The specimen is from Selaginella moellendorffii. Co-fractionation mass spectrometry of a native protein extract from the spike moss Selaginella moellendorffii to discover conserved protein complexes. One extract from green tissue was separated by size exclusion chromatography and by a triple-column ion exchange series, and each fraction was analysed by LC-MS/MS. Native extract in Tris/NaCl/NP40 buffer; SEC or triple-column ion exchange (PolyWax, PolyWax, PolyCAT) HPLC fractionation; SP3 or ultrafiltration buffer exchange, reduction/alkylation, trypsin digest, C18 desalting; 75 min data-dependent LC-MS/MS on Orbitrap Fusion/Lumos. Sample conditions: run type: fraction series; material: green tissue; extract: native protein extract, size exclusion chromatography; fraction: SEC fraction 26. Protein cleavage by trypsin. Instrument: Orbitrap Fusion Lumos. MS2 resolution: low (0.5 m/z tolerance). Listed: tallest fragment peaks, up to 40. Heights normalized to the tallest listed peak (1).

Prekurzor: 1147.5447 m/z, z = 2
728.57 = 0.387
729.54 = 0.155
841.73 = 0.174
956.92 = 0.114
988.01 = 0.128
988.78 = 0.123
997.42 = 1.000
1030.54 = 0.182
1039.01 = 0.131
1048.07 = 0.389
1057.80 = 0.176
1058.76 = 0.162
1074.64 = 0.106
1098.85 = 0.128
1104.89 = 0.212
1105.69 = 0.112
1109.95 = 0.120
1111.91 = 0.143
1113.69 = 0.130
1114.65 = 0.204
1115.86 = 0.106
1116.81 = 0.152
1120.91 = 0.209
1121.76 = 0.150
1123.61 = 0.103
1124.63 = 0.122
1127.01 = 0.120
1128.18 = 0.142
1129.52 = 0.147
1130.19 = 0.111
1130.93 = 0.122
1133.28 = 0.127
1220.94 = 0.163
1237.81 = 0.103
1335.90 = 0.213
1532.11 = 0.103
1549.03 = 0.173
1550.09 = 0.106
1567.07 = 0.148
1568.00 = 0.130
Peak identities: 728.57: y6, 841.73: y7 +L, 1057.80: y9 +TD, 1220.94: y10 +Y, 1335.90: y11 +D, 997.42: y18^2, 1074.64: b11, 1237.81: b12 +Y, 729.54: y6 13C
Call: AETPGDSTSLDYTDLPNTQIR (90%)
Elemental formula: C96H152N26O39 | Precursor mass error: +1.7 ppm | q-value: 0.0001 | Protein's organism: Selaginella moellendorffii | Observed mass: 2293.075 Da | Order not shown by the fragments: A1-T3, P4-L10, T13-D14, P16-R21